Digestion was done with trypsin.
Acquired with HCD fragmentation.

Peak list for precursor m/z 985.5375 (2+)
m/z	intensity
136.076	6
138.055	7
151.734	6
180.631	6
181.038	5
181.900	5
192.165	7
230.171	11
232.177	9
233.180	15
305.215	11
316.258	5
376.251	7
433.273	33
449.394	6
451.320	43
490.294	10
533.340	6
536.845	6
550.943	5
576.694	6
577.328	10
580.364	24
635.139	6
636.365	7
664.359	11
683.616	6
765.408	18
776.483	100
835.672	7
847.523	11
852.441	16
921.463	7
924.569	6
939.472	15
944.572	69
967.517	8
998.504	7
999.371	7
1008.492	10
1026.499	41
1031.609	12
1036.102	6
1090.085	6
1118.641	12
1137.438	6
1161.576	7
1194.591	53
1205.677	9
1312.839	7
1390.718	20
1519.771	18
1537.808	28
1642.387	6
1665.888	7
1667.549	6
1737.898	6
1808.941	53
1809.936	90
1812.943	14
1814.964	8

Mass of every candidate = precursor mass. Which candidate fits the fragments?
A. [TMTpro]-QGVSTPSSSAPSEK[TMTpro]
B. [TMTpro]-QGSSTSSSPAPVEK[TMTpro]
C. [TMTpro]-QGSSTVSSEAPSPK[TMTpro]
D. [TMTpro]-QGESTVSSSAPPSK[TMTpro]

Choose B, [TMTpro]-QGSSTSSSPAPVEK[TMTpro].

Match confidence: 99%
Peaks accounted for:
| m/z | ion |
|---|---|
| 305.215 | intact tag |
| 433.273 | b1 |
| 451.320 | y1 |
| 490.294 | b2 |
| 577.328 | b3 |
| 580.364 | y2 |
| 636.365 | a4 |
| 664.359 | b4 |
| 765.408 | b5 |
| 776.483 | y4 |
| 847.523 | y5 |
| 852.441 | b6 |
| 921.463 | b7-H2O |
| 939.472 | b7 |
| 944.572 | y6 |
| 998.504 | a8 |
| 1008.492 | b8-H2O |
| 1026.499 | b8 |
| 1031.609 | y7 |
| 1118.641 | y8 |
| 1194.591 | b10 |
| 1205.677 | y9 |
| 1390.718 | b12 |
| 1519.771 | b13 |
| 1537.808 | y13 |